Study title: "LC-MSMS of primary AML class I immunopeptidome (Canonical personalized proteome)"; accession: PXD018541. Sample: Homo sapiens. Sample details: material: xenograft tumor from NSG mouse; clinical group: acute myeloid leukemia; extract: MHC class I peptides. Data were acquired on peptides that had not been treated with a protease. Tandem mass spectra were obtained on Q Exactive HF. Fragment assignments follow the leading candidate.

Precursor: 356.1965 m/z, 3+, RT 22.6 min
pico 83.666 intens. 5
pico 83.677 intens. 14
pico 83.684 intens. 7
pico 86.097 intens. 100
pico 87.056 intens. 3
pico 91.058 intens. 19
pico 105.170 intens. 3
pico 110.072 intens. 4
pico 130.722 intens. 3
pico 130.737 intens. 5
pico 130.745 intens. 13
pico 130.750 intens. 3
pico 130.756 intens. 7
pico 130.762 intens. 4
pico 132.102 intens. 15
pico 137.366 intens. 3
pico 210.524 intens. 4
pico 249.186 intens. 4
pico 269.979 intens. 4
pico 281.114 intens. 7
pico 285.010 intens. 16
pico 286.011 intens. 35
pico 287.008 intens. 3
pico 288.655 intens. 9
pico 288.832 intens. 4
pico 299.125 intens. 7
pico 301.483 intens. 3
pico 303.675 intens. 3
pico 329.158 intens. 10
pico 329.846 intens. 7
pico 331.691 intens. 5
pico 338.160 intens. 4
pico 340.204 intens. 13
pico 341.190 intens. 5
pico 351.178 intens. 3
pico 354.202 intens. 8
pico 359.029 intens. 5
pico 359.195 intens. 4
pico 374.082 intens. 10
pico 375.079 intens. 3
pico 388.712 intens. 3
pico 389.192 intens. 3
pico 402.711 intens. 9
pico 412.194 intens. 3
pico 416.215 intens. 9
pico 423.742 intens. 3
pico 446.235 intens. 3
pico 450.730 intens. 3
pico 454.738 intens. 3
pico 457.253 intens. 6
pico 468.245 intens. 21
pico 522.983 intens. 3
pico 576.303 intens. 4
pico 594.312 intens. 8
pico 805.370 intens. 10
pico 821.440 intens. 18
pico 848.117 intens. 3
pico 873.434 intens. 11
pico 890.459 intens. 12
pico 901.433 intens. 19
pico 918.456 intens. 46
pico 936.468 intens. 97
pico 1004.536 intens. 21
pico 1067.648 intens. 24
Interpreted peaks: 132.102: y1 +L, 329.158: b3 +GRD, 457.253: b4 +K, 594.312: b5 +H, 354.202: b6^2 +I, 821.440: b7 +N, 468.245: b8^2 +N, 576.303: b5-18, 288.655: b5-18^2, 402.711: b7-17^2, 918.456: b8-17, 86.097: imm. L/I, 87.056: imm. N, 110.072: imm. H
Putative peptide: GRDKHINNL, 0.99
Formula: C44H75N17O14 | Calculated monoisotopic mass: 1065.5679 Da | Precursor mass error: -0.3 ppm | Intensity explained: 36% | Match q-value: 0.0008